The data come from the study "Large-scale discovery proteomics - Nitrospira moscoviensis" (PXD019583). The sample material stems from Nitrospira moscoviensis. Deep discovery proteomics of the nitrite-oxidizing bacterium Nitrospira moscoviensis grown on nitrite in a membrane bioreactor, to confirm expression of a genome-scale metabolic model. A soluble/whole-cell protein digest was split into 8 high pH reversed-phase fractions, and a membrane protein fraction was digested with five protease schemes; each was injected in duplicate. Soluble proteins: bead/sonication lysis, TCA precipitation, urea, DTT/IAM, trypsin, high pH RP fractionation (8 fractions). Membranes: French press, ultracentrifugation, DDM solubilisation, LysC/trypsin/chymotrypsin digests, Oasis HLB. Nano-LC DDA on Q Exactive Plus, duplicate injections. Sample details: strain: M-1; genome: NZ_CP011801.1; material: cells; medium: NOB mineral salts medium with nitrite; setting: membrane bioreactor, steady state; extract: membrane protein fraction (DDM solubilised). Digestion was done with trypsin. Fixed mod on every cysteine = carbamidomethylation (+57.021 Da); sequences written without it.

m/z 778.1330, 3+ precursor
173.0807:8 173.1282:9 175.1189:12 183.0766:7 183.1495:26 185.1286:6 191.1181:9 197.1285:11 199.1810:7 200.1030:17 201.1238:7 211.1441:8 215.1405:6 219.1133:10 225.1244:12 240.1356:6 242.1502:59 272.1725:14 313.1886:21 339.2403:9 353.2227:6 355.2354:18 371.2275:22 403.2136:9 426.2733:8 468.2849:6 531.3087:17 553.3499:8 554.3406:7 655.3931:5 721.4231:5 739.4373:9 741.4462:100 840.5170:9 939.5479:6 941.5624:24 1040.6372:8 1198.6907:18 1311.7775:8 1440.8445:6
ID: IQLAQPIKELGTVTVPIKMPR
Confidence in the match: confident, 99%
Other contenders: none
Mods: none
Theoretical neutral mass: 2331.3712 Da
Precursor mass error: +2.6 ppm
Backbone bonds with an ion: 14 of 20
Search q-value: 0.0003
Protein match: Large ribosomal subunit protein bL9 (rplI, A0A0K2G6G8)
Residues: 114-134
Order not fixed by the main ion series: I1-Q2, Q5-K8, G11-T12, P16-I17
Matched peaks:
  173.1282 int. TV-CO
  175.1189 y1+
  183.1495 int. PI-CO
  185.1286 int. LA
  197.1285 int. VP
  200.1030 int. AQ
  201.1238 int. TV
  211.1441 int. PI
  225.1244 b2-NH3+
  242.1502 b2+
  272.1725 y2+
  313.1886 int. QLA
  339.2403 int. PIK
  355.2354 b3+
  371.2275 y6++
  403.2136 y3+
  426.2733 b4+
  468.2849 int. PIKE
  531.3087 y4+
  741.4462 y6+
  840.5170 y7+
  941.5624 y8+
  1040.6372 y9+
  1198.6907 y11+
  1311.7775 y12+
  1440.8445 y13+